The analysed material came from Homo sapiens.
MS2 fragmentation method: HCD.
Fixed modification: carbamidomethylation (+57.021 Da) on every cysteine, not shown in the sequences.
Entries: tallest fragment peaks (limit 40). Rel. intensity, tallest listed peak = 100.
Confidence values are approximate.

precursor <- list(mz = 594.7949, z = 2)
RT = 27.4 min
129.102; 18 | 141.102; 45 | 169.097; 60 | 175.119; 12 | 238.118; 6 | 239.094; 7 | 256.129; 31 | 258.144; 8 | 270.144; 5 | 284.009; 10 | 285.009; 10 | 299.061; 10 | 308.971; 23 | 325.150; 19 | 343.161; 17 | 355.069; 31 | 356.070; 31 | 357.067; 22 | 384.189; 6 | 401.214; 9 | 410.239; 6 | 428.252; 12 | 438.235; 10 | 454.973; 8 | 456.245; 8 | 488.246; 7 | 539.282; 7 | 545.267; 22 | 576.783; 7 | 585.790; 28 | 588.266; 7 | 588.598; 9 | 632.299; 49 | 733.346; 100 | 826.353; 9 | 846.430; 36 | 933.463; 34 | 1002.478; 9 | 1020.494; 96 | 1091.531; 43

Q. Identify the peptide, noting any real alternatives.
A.
#1 PASSLTSGSPER [secure, 99%]

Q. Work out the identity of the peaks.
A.
  141.102 a2
  169.097 b2
  175.119 y1
  238.118 b3-H2O
  256.129 b3
  325.150 b4-H2O
  343.161 b4
  384.189 y3-NH3
  401.214 y3
  428.252 a5
  438.235 b5-H2O
  456.245 b5
  488.246 y4
  539.282 b6-H2O
  545.267 y5
  585.790 precursor-H2O++
  632.299 y6
  733.346 y7
  846.430 y8
  933.463 y9
  1002.478 y10-H2O
  1020.494 y10
  1091.531 y11